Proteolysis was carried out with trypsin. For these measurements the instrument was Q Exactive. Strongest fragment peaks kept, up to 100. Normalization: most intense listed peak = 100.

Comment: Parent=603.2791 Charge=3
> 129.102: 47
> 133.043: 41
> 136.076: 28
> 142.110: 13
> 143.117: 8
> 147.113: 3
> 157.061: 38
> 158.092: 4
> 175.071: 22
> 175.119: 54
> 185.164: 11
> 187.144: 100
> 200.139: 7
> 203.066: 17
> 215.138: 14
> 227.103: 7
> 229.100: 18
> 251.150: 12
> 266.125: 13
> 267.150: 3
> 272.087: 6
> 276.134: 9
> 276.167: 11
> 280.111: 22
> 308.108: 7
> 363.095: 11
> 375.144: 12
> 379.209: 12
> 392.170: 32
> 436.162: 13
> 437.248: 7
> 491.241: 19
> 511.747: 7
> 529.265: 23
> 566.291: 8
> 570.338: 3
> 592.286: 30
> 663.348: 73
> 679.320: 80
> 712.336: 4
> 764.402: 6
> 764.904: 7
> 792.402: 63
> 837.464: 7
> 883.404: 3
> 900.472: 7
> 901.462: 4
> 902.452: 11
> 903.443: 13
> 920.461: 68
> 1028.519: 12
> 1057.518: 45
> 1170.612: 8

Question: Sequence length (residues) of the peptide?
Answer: 15 residues.

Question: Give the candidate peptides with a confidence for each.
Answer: SDC[+57.0215]FQIHQLSTVGC[+57.0215]R - 0.99

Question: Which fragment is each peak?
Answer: Imm-C(cam) 133.043, y1-NH3 158.092, a2 175.071, y1 175.119, b2 203.066, int(IH) 251.150, int(HQ) 266.125, int(FQ) 276.134, int(C[+57.0215]F-CO) 280.111, int(C[+57.0215]F) 308.108, b3 363.095, y3-NH3 375.144, int(QIH) 379.209, y3 392.170, int(C[+57.0215]FQ) 436.162, y4 491.241, y9^2 529.265, y5 592.286, y6 679.320, y7 792.402, y8-H2O 902.452, y8-NH3 903.443, y8 920.461, y9 1057.518, y10 1170.612

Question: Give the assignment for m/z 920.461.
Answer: m/z: 920.461 | Ion: y8 | Description: the last 8 residues (QLSTVGCR), charge 1+

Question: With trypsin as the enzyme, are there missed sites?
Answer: No.

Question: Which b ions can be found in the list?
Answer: b2 and b3.

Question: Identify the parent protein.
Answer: Tetratricopeptide repeat (TPR)-like superfamily protein (TRAPPC8, F4KCR0), residues 962 to 976 (not unique: other genes encoding it, 4).